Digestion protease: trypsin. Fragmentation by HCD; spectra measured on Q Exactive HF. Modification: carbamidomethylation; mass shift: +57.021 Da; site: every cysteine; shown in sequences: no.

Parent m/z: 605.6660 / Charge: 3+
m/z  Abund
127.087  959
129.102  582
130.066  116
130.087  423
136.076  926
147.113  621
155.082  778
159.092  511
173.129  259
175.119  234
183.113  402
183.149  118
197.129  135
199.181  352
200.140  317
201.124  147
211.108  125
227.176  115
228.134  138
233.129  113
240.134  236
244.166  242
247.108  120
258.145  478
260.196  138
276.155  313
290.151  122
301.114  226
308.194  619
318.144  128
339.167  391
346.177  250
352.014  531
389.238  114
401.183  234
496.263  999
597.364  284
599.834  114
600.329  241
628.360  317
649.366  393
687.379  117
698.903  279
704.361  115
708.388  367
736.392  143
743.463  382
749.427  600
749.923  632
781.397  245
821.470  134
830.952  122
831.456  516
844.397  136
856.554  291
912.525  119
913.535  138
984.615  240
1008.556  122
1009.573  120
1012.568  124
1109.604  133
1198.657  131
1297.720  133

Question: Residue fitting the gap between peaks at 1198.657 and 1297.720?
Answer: It works out to 99.063, which fits valine (V) (residue mass 99.068).

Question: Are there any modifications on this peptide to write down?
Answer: No, none to report.

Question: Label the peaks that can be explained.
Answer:
127.087	a2
129.102	y1-18
130.066	y2-17^2
130.087	y1-17
136.076	imm. Y
147.113	y1
155.082	b2
159.092	imm. W
173.129	internal TV-28
183.113	internal TV-18
201.124	internal TV
240.134	internal PAA
258.145	y2-18
276.155	y2
290.151	a3
318.144	b3
389.238	y3
401.183	b4-18
599.834	y10^2
628.360	y6
649.366	y11^2
698.903	y12^2
749.427	y13^2
749.923	y13^2 isotope
830.952	y14^2
1012.568	y9
1198.657	y10
1297.720	y11

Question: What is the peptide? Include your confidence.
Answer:
1) GPYTVVWDRLPAALEK 99%

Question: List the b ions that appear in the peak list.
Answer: b2 and b3.